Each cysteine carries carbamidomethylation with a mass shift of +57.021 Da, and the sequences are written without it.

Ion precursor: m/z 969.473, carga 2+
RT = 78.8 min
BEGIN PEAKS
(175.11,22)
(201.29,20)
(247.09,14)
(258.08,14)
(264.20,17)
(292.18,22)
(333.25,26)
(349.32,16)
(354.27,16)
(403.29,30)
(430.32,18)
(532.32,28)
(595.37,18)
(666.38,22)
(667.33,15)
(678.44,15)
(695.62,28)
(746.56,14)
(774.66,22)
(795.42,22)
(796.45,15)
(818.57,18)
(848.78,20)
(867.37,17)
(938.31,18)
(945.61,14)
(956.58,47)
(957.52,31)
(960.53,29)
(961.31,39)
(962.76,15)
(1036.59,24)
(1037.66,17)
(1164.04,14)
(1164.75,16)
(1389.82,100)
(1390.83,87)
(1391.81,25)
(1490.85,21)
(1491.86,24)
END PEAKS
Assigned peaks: y1 (175.11) | y3 (333.25) | y5 (595.37) | y6 (666.38) | y7 (795.42) | y9 (1036.59) | y10 (1164.75) | y12 (1389.82) | y12++ (695.62) | b2 (292.18) | b3 (349.32) | b5-NH3 (532.32) | a2 (264.20) | b4-H2O or y4-H2O (430.32) | y13 or b13 (1490.85) | parent-H2O++ (960.53) | y9 iso1 (1037.66) | y12 iso1 (1390.83)
Peptide matches: {"QYGVTPQQLQEAFDSAR": "99%"}
Chemical formula: C84H128N24O29 | Calculated mass: 1936.9279 Da | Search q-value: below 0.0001 | Organism: Toxoplasma gondii | Order not shown by the fragments: Q1-Y2, V4-T5, P6-Q7, L9-Q10, F13-D14, S15-A16

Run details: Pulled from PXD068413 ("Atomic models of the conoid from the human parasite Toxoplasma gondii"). The sample comes from Toxoplasma gondii. The protease used was trypsin. The peptides were measured on Orbitrap Eclipse. Fragment tolerance: 0.5 m/z.